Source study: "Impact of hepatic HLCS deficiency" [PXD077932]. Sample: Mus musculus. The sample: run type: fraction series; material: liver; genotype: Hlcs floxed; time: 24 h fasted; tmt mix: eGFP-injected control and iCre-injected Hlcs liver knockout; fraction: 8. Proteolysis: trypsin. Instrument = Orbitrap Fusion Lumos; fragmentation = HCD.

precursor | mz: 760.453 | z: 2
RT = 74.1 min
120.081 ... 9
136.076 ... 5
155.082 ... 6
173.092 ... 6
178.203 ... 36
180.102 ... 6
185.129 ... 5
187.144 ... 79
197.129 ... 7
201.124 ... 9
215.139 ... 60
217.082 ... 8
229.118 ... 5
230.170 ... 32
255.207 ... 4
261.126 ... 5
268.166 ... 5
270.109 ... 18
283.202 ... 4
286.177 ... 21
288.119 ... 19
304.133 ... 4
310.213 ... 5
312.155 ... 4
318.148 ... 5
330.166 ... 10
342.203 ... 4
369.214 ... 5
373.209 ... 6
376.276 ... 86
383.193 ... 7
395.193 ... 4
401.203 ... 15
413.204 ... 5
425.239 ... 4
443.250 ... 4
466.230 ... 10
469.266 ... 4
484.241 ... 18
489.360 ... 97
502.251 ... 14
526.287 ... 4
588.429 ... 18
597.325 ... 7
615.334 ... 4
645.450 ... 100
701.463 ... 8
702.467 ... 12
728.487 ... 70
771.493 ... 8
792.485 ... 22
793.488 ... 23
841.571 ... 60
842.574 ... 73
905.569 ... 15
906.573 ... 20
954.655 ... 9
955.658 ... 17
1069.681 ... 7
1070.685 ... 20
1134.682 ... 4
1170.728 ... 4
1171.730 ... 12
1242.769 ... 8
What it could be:
- TLATDILM[+15.9949]GVLK[+229.1629] (very strong, 99%)
PTMs: oxidation on M8 and a TMT 6/10/11-plex tag on K12 | Theoretical neutral mass: 1518.8894 Da | Explained intensity: 73% | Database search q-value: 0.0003 | Source protein: ATP-dependent RNA helicase DHX15 (Dhx15, O35286) | Position in protein: 266-277
Fragment matches: 155.082 (int. AT-H2O), 173.092 (int. AT), 185.129 (int. LA), 187.144 (a2), 197.129 (b2-H2O), 201.124 (int. DI-CO), 215.139 (b2), 217.082 (int. TD), 229.118 (int. DI), 230.170 (intact tag), 261.126 (int. LM[+15.9949]), 268.166 (b3-H2O), 270.109 (int. ATD-H2O), 286.177 (b3), 288.119 (int. ATD), 304.133 (int. M[+15.9949]GV), 312.155 (int. TDI-H2O), 318.148 (int. LM[+15.9949]G), 330.166 (int. TDI), 342.203 (int. DIL), 369.214 (b4-H2O), 376.276 (y1), 401.203 (int. LATD), 443.250 (int. TDIL), 484.241 (b5-H2O), 489.360 (y2), 502.251 (b5), 588.429 (y3), 597.325 (b6-H2O), 615.334 (b6), 645.450 (y4), 728.487 (y5-CH4SO), 792.485 (y5), 841.571 (y6-CH4SO), 905.569 (y6), 954.655 (y7-CH4SO), 1069.681 (y8-CH4SO), 1170.728 (y9-CH4SO)